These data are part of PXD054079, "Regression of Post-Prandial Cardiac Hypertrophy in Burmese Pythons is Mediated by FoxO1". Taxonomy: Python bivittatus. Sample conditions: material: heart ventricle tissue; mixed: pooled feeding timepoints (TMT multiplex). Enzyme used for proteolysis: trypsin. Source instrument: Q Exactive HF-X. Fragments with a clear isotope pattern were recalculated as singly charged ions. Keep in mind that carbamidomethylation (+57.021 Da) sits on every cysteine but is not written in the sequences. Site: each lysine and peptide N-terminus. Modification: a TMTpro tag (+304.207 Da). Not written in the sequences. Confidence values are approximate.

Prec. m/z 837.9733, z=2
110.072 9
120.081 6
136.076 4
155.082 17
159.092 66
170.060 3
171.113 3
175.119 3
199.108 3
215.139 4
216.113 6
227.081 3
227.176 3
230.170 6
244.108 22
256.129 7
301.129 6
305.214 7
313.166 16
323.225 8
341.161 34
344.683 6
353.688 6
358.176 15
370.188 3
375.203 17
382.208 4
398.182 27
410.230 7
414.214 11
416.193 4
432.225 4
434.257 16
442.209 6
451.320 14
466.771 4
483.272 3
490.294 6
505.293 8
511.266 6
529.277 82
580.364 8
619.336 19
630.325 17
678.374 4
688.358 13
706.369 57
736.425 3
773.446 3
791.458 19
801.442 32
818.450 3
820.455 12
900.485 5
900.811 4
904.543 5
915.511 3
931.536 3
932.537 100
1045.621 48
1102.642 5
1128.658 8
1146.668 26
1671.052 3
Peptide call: EANSIIITPGWGL (confident, 99%)
Modified residues: only the fixed ones | Calculated monoisotopic mass: 1673.9313 Da | Error: +0.4 ppm | Observed mass: 1673.932 Da | Termini: one end was not made by the enzyme
What each peak is:
155.082  internal PG
159.092  W immonium
171.113  y2-H2O
199.108  internal TP
215.139  internal IT
216.113  internal GW-CO
227.176  internal II
244.108  internal GW
256.129  internal TPG
301.129  internal GWG
305.214  cleaved tag
341.161  internal PGW
375.203  y3
398.182  internal PGWG
414.214  y4-H2O
432.225  y4
434.257  b1
442.209  internal TPGW
505.293  b2
529.277  y5
619.336  b3
630.325  y6
678.374  a4
688.358  b4-H2O
706.369  b4
801.442  b5-H2O
904.543  a6
915.511  b6-NH3
932.537  b6
1045.621  b7
1128.658  b8-H2O
1146.668  b8